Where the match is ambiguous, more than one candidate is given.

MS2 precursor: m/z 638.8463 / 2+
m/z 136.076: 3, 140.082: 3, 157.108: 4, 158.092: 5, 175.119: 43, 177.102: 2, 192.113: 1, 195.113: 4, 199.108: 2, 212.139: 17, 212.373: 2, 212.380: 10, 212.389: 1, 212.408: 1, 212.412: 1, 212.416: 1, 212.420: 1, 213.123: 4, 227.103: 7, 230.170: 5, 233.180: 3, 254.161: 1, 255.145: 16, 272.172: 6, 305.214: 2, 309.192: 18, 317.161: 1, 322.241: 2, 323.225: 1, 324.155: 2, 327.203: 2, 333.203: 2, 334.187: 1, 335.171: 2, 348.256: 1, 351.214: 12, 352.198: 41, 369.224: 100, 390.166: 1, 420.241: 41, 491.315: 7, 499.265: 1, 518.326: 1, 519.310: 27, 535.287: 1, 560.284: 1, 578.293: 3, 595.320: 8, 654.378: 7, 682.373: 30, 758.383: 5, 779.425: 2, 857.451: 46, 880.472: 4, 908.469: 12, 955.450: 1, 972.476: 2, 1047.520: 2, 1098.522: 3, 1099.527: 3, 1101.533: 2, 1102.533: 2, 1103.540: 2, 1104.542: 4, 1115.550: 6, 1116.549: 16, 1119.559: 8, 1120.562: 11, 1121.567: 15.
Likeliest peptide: (tmtpro)-DVYPEPPR, high, 99%
Elemental formula: C52[13C]7H90N12[15N]2O17
Error: -0.3 ppm
Intensity explained: 73%
Bond coverage: 7 of 7
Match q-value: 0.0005
Measured neutral mass: 1275.678 Da
Residues the ladder does not order: none
Fragment ions:
m/z 175.119: y1
m/z 272.172: y2
m/z 369.224: y3
m/z 595.320: y5
m/z 758.383: y6
m/z 857.451: y7
m/z 420.241: b1
m/z 519.310: b2
m/z 682.373: b3
m/z 779.425: b4
m/z 908.469: b5
m/z 157.108: y1-H2O
m/z 158.092: y1-NH3
m/z 254.161: y2-H2O
m/z 255.145: y2-NH3
m/z 351.214: y3-H2O
m/z 352.198: y3-NH3
m/z 578.293: y5-NH3
m/z 491.315: a2
m/z 654.378: a3
m/z 880.472: a5
m/z 195.113: internal PP
m/z 199.108: internal PE-CO
m/z 227.103: internal PE
m/z 324.155: internal PEP
m/z 390.166: internal YPE
m/z 136.076: Imm-Y
m/z 305.214: intact tag

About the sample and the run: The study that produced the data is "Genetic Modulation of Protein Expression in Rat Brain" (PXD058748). Species of origin: Rattus norvegicus. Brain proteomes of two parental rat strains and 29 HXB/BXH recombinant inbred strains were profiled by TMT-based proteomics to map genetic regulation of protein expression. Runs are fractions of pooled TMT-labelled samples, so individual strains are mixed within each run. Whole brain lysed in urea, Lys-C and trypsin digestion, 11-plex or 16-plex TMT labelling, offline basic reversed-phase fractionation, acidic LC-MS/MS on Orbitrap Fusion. The sample: material: whole brain. Enzyme: trypsin. MS instrument: Orbitrap Fusion | fragmentation: HCD.